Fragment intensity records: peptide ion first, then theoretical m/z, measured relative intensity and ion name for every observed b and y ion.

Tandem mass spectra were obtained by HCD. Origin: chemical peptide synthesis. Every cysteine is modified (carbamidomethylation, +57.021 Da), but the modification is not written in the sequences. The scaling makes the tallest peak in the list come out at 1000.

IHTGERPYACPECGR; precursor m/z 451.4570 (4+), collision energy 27
175.119 [50] <y1>
196.589 [20] <y3(2+)>
232.140 [120] <y2>
251.150 [480] <b2>
309.637 [480] <y5(2+)>
347.685 [20] <b6(2+)>
352.198 [80] <b3>
389.652 [20] <y6(2+)>
392.171 [1000] <y3>
396.212 [30] <b7(2+)>
477.743 [330] <b8(2+)>
513.262 [920] <b9(2+)>
521.214 [240] <y4>
538.262 [30] <b5>
593.277 [830] <b10(2+)>
618.266 [670] <y5>
633.279 [10] <y10(2+)>
641.803 [30] <b11(2+)>
694.363 [10] <b6>
706.325 [40] <b12(2+)>
1025.516 [30] <b9>

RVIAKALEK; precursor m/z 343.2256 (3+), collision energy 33
147.113 [730] <y1>
256.177 [890] <b2>
276.155 [560] <y2>
320.219 [360] <b6(2+)>
369.261 [900] <b3>
389.239 [450] <y3>
440.298 [1000] <b4>
460.277 [720] <y4>
568.393 [390] <b5>
639.430 [220] <b6>

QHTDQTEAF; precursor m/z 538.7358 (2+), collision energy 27
166.086 [1000] <y1>
237.123 [650] <y2>
266.125 [40] <b2>
305.633 [20] <b5(2+)>
356.156 [70] <b6(2+)>
366.166 [20] <y3>
367.172 [20] <b3>
420.678 [180] <b7(2+)>
456.196 [60] <b8(2+)>
467.214 [20] <y4>
482.199 [50] <b4>
610.258 [160] <b5>
711.306 [180] <b6>
840.348 [590] <b7>
911.385 [500] <b8>

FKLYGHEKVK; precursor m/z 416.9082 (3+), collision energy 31
147.113 [420] <y1>
246.181 [150] <y2>
276.171 [230] <b2>
320.692 [170] <y5(2+)>
349.203 [270] <y6(2+)>
373.703 [40] <b6(2+)>
374.276 [130] <y3>
389.255 [70] <b3>
430.735 [560] <y7(2+)>
487.277 [1000] <y8(2+)>
502.272 [50] <b8(2+)>
503.319 [230] <y4>
551.324 [570] <y9(2+)>
552.318 [120] <b4>
609.340 [20] <b5>
640.378 [90] <y5>
697.399 [480] <y6>
746.398 [10] <b6>
860.462 [310] <y7>
973.547 [80] <y8>

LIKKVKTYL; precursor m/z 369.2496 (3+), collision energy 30
132.102 [1000] <y1>
227.175 [210] <b2>
242.186 [270] <b4(2+)>
295.165 [200] <y2>
355.768 [60] <b6(2+)>
376.239 [50] <y6(2+)>
396.213 [40] <y3>
406.292 [70] <b7(2+)>
440.287 [730] <y7(2+)>
483.365 [60] <b4>
487.823 [250] <b8(2+)>
496.829 [480] <y8(2+)>
524.308 [270] <y4>
582.434 [110] <b5>
623.376 [200] <y5>
710.529 [40] <b6>
751.471 [580] <y6>
811.576 [30] <b7>
879.566 [110] <y7>

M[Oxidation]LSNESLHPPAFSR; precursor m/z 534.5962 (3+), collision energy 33
175.119 [50] <y1>
261.127 [130] <b2>
262.151 [10] <y2>
289.158 [90] <y5(2+)>
337.685 [490] <y6(2+)>
348.159 [30] <b3>
406.214 [140] <y7(2+)>
409.219 [30] <y3>
462.756 [20] <y8(2+)>
480.257 [40] <y4>
506.272 [70] <y9(2+)>
570.793 [40] <y10(2+)>
577.309 [260] <y5>
591.244 [10] <b5>
627.815 [70] <y11(2+)>
671.331 [330] <y12(2+)>
674.362 [1000] <y6>
727.873 [50] <y13(2+)>
791.360 [30] <b7>
811.421 [110] <y7>
924.505 [20] <y8>
1011.537 [20] <y9>

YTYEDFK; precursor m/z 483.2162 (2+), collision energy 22
147.113 [30] <y1>
265.118 [490] <b2>
294.181 [290] <y2>
351.161 [30] <y5(2+)>
401.685 [20] <y6(2+)>
409.208 [50] <y3>
538.251 [90] <y4>
557.224 [10] <b4>
672.251 [80] <b5>
701.314 [1000] <y5>
802.362 [390] <y6>

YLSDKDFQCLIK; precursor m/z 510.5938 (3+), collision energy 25
147.113 [30] <y1>
260.197 [10] <y2>
277.155 [90] <b2>
526.284 [60] <y8(2+)>
533.312 [20] <y4>
583.797 [30] <y9(2+)>
627.313 [1000] <y10(2+)>
661.370 [10] <y5>
683.855 [260] <y11(2+)>
808.439 [20] <y6>
923.466 [30] <y7>

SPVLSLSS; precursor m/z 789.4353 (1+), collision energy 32
185.092 [230] <b2>
193.082 [50] <y2>
284.160 [1000] <b3>
306.166 [50] <y3>
397.245 [500] <b4>
484.277 [260] <b5>
506.282 [40] <y5>
597.361 [50] <b6>
684.393 [50] <b7>

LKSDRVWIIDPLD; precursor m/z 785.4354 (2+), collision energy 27
242.186 [40] <b2>
247.129 [80] <y2>
344.182 [1000] <y3>
443.251 [20] <b7(2+)>
444.245 [100] <b4>
459.209 [360] <y4>
499.793 [60] <b8(2+)>
556.335 [50] <b9(2+)>
572.293 [70] <y5>
600.346 [20] <b5>
613.848 [280] <b10(2+)>
662.375 [230] <b11(2+)>
685.377 [40] <y6>
699.415 [40] <b6>
718.917 [160] <b12(2+)>
871.456 [20] <y7>
885.494 [110] <b7>
998.578 [170] <b8>
1111.662 [370] <b9>
1226.689 [780] <b10>
1328.684 [90] <y11>